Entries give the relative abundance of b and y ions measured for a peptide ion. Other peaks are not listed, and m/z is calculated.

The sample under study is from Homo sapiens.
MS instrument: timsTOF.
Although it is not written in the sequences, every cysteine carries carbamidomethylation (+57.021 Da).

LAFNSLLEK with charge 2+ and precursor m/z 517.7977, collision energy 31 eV
mz:276.16 ab:26 y2
mz:389.24 ab:64 y3
mz:502.32 ab:36 y4
mz:533.27 ab:66 b5
mz:589.36 ab:99 y5
mz:703.40 ab:61 y6
mz:850.47 ab:100 y7
mz:921.50 ab:81 y8

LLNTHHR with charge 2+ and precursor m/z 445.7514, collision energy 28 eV
mz:312.18 ab:31 y2
mz:341.22 ab:19 b3
mz:449.24 ab:15 y3
mz:550.28 ab:32 y4
mz:664.33 ab:100 y5
mz:716.38 ab:29 b6
mz:777.41 ab:22 y6

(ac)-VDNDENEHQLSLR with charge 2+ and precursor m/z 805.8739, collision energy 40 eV
mz:288.20 ab:82 y2
mz:375.24 ab:98 y3
mz:486.18 ab:43 b4
mz:488.32 ab:85 y4
mz:615.23 ab:29 b5
mz:616.38 ab:100 y5
mz:729.27 ab:46 b6
mz:753.44 ab:94 y6
mz:858.31 ab:32 b7
mz:882.48 ab:77 y7
mz:996.52 ab:42 y8
mz:1125.56 ab:43 y9
mz:1240.59 ab:58 y10
mz:1469.66 ab:66 y12

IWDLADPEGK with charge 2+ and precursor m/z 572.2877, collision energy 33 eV
mz:300.17 ab:25 b2
mz:415.20 ab:36 b3
mz:430.23 ab:100 y4
mz:545.26 ab:26 y5
mz:616.29 ab:24 y6
mz:729.38 ab:13 y7
mz:844.40 ab:33 y8
mz:1030.48 ab:44 y9

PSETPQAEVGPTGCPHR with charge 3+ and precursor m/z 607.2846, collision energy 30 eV
mz:312.18 ab:7 y2
mz:314.13 ab:11 b3
mz:409.23 ab:28 y3
mz:412.70 ab:52 y7++
mz:415.18 ab:42 b4
mz:441.21 ab:75 y8++
mz:490.74 ab:10 y9++
mz:512.24 ab:20 b5
mz:555.26 ab:9 y10++
mz:569.26 ab:5 y4
mz:590.78 ab:20 y11++
mz:626.28 ab:34 y5
mz:640.29 ab:38 b6
mz:703.34 ab:21 y13++
mz:711.33 ab:36 b7
mz:727.33 ab:27 y6
mz:753.86 ab:15 y14++
mz:818.38 ab:3 y15++
mz:823.37 ab:19 b16++
mz:824.38 ab:55 y7
mz:840.37 ab:52 b8
mz:861.90 ab:6 y16++
mz:881.40 ab:100 y8
mz:939.44 ab:16 b9
mz:980.47 ab:29 y9
mz:996.46 ab:18 b10
mz:1109.52 ab:8 y10
mz:1180.55 ab:22 y11
mz:1308.61 ab:7 y12

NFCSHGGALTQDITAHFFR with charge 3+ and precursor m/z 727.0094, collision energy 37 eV
mz:322.19 ab:37 y2
mz:389.70 ab:53 y6++
mz:422.15 ab:84 b3
mz:446.25 ab:39 y7++
mz:469.26 ab:39 y3
mz:567.79 ab:43 y9++
mz:587.26 ab:43 b11++
mz:606.31 ab:34 y4
mz:618.31 ab:16 y10++
mz:644.77 ab:100 b12++
mz:677.35 ab:61 y5
mz:703.26 ab:76 b6
mz:738.88 ab:49 y13++
mz:760.28 ab:41 b7
mz:778.40 ab:35 y6
mz:787.36 ab:22 b15++
mz:831.32 ab:15 b8
mz:835.92 ab:80 y15++
mz:855.89 ab:54 b16++
mz:879.44 ab:53 y16++
mz:891.48 ab:12 y7
mz:929.42 ab:51 b17++
mz:944.40 ab:32 b9
mz:959.45 ab:25 y17++
mz:1006.51 ab:16 y8
mz:1134.57 ab:41 y9
mz:1173.51 ab:6 b11
mz:1288.54 ab:28 b12
mz:1573.71 ab:25 b15

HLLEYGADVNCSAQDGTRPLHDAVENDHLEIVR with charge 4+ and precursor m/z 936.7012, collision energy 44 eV
mz:441.25 ab:100 y7++
mz:493.28 ab:69 b4
mz:656.34 ab:17 b5
mz:766.46 ab:40 y6
mz:899.43 ab:83 b8
mz:998.49 ab:7 b9
mz:1193.10 ab:74 y21++

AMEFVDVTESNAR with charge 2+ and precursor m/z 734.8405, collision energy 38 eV
mz:203.08 ab:24 b2
mz:332.13 ab:31 b3
mz:360.20 ab:5 y3
mz:447.23 ab:23 y4
mz:479.20 ab:48 b4
mz:576.27 ab:16 y5
mz:578.26 ab:54 b5
mz:677.32 ab:45 y6
mz:693.29 ab:28 b6
mz:776.39 ab:43 y7
mz:792.36 ab:20 b7
mz:891.42 ab:100 y8
mz:893.41 ab:5 b8
mz:990.49 ab:34 y9
mz:1137.55 ab:16 y10

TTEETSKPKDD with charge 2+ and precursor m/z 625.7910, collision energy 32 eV
mz:461.19 ab:85 b4
mz:474.22 ab:52 y4
mz:602.31 ab:57 y5
mz:689.35 ab:60 y6
mz:790.39 ab:100 y7
mz:919.44 ab:70 y8
mz:1002.51 ab:80 b9
mz:1048.48 ab:88 y9

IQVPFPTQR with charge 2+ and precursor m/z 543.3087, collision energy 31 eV
mz:242.15 ab:22 b2
mz:501.28 ab:26 y4
mz:648.35 ab:21 y5
mz:745.40 ab:100 y6
mz:844.47 ab:19 y7
mz:972.53 ab:18 y8

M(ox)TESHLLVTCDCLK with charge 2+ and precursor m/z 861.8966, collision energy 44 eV
mz:378.13 ab:100 b3
mz:715.31 ab:59 b6
mz:828.39 ab:64 b7
mz:895.40 ab:54 y7
mz:927.46 ab:55 b8
mz:1008.49 ab:11 y8
mz:1121.57 ab:99 y9
mz:1258.63 ab:40 y10

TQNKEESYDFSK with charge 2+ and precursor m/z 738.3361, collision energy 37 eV
mz:344.16 ab:49 b3
mz:496.24 ab:50 y4
mz:601.29 ab:48 b5
mz:659.30 ab:36 y5
mz:730.34 ab:50 b6
mz:746.34 ab:60 y6
mz:817.37 ab:30 b7
mz:875.38 ab:53 y7
mz:980.43 ab:57 b8
mz:1004.42 ab:58 y8
mz:1132.52 ab:36 y9
mz:1246.56 ab:100 y10
mz:1329.56 ab:55 b11

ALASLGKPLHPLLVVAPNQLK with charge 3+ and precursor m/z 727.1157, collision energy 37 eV
mz:343.20 ab:23 b4
mz:456.28 ab:65 b5
mz:494.80 ab:58 b10++
mz:513.30 ab:37 b6
mz:596.38 ab:59 y11++
mz:599.35 ab:49 y5
mz:599.87 ab:65 b12++
mz:656.41 ab:44 b13++
mz:670.39 ab:78 y6
mz:705.95 ab:47 b14++
mz:755.48 ab:53 b15++
mz:769.46 ab:39 y7
mz:769.97 ab:100 y14++
mz:791.00 ab:45 b16++
mz:862.53 ab:74 y16++
mz:868.53 ab:59 y8
mz:919.07 ab:49 y17++
mz:981.61 ab:30 y9
mz:988.59 ab:50 b10
mz:998.11 ab:66 y19++

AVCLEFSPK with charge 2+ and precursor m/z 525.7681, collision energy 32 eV
mz:244.17 ab:24 y2
mz:331.20 ab:100 y3
mz:478.27 ab:52 y4
mz:573.27 ab:10 b5
mz:607.31 ab:21 y5
mz:720.39 ab:97 y6
mz:880.42 ab:72 y7
mz:979.49 ab:54 y8